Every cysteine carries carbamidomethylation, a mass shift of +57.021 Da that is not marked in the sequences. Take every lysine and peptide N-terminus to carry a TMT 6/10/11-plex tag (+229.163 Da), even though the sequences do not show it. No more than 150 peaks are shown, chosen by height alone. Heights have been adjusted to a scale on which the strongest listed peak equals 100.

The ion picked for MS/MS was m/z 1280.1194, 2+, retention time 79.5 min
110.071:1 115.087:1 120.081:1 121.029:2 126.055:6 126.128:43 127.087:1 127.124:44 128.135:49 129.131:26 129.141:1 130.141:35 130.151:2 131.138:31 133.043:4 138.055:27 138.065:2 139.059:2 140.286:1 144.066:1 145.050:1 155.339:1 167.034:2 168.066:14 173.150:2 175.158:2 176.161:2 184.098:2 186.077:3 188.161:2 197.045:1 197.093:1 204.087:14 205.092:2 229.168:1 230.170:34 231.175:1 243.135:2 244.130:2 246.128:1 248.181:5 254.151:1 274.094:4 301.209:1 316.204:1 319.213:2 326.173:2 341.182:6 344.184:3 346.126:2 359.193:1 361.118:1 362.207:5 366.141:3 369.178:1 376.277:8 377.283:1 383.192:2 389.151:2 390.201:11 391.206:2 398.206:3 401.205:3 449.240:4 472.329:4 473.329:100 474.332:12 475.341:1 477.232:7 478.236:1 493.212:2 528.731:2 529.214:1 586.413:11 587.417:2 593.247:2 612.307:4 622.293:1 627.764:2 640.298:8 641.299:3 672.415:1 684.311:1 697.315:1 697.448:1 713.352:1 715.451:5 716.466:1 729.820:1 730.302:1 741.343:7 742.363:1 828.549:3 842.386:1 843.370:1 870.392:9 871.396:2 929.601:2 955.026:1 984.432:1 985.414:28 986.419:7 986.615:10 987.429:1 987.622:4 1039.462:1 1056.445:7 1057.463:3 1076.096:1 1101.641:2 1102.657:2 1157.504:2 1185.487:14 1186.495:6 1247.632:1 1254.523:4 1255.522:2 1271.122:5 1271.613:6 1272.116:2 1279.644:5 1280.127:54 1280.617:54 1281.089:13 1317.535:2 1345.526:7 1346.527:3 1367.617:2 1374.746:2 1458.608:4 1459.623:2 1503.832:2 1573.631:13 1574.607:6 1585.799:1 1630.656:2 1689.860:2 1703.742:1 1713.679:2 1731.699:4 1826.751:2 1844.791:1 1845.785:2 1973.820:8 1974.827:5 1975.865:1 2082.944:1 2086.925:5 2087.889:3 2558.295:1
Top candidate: CSYTEDAECIDGTIEIPK
Estimated confidence: 99%
Modifications: only the fixed ones | Theoretical neutral mass: 2558.2286 Da | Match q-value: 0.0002 | Species: Canis lupus
Fragment assignments:
126.128	reporter ion
127.124	reporter ion
128.135	reporter ion
129.131	reporter ion
129.141	reporter ion
130.141	reporter ion
131.138	reporter ion
133.043	imm(C(cam))
230.170	intact tag
231.175	intact tag M+1
243.135	internal IE
326.173	internal TIE-H2O
344.184	internal TIE
346.126	internal TED
361.118	internal AEC
362.207	a1
376.277	y1
377.283	y1 M+1
389.151	internal CID
390.201	b1
391.206	b1 M+1
401.205	internal GTIE
449.240	a2
473.329	y2
474.332	y2 M+1
477.232	b2
478.236	b2 M+1
586.413	y3
587.417	y3 M+1
612.307	a3
622.293	b3-H2O
640.298	b3
641.299	b3 M+1
697.448	y4-H2O
713.352	a4
715.451	y4
741.343	b4
828.549	y5
842.386	a5
870.392	b5
871.396	b5 M+1
929.601	y6
985.414	b6
986.419	b6 M+1
986.615	y7
987.429	b6 M+2
987.622	y7 M+1
1056.445	b7
1101.641	y8
1157.504	a8
1185.487	b8
1186.495	b8 M+1
1271.122	parent-H2O^2+
1271.613	parent-H2O^2+ M+1
1272.116	parent-H2O^2+ M+2
1280.127	parent^2+
1317.535	a9
1345.526	b9
1346.527	b9 M+1
1374.746	y10
1458.608	b10
1459.623	b10 M+1
1573.631	b11
1630.656	b12
1689.860	y13
1713.679	b13-H2O
1731.699	b13
1826.751	b14-H2O
1844.791	b14
1845.785	b14 M+1
1973.820	b15
1974.827	b15 M+1
2086.925	b16

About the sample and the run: The sample material stems from Canis lupus. Conditions of this sample: material: serum. Protease used: trypsin. Mass spectrometer used: Q Exactive.